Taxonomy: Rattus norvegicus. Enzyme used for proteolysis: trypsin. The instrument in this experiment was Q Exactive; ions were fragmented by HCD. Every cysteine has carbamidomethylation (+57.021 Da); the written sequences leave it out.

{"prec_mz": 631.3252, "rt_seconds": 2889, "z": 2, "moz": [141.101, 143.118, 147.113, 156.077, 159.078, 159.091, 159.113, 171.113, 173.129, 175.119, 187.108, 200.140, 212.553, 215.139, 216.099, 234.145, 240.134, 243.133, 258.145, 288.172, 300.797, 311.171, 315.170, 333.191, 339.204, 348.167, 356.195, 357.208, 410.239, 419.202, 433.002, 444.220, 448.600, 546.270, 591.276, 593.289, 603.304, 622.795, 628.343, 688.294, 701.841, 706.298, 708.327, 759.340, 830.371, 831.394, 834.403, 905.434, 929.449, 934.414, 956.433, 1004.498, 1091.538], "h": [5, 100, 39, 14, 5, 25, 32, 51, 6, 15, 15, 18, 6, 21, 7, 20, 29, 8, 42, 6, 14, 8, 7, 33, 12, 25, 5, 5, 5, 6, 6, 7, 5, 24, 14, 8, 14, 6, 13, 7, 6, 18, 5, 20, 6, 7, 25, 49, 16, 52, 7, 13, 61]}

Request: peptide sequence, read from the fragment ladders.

The neutral mass calculated from the precursor m/z 631.3252 and charge 2+ is 1260.636 Da.

y series, C-terminal residue first, counted from water plus a proton (19.018):
y1 147.113: +128.095 = K
y2 333.191: +186.078 = W
y4 591.276: +258.085 = possibly E + E
y5 706.298: +115.022 = D
y6 834.403: +128.105 = K
y7 905.434: +71.031 = A
y8 1004.498: +99.064 = V
y9 1091.538: +87.040 = S
The gap from the last y ion to the whole peptide (MH+) is 170.11, which corresponds to possibly A + V, or G + L/I

From a start of one proton (1.007), the b ions read from the N-terminal end:
b2 171.113: +170.106 = possibly A + V, or G + L/I
b3 258.145: +87.032 = S
b4 357.208: +99.063 = V
b? 929.449: +572.241 = a gap that this step does not resolve
From the last b ion to the whole peptide (MH+ - H2O): 314.18 = possibly K + W

So far the sequence reads <gap 170.106>SVAKD<gap 258.085>WK, with masses in place of the unread parts.

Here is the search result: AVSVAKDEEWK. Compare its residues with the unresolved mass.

170.106 Da is AV, whose residues add up to 170.106.
258.085 Da is EE, whose residues add up to 258.085.
The peptide's calculated mass is 1260.635 Da.

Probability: 99%
Fragment assignments: {"147.113": "y1", "333.191": "y2", "591.276": "y4", "706.298": "y5", "834.403": "y6", "905.434": "y7", "1004.498": "y8", "1091.538": "y9", "546.270": "y9^2+", "171.113": "b2", "258.145": "b3", "357.208": "b4", "929.449": "b9", "444.220": "y3-H2O", "688.294": "y5-H2O", "240.134": "b3-H2O", "339.204": "b4-H2O", "410.239": "b5-H2O", "143.118": "a2", "159.113": "int(VS-CO)", "187.108": "int(VS)", "200.140": "int(AK)", "159.091": "Imm-W"}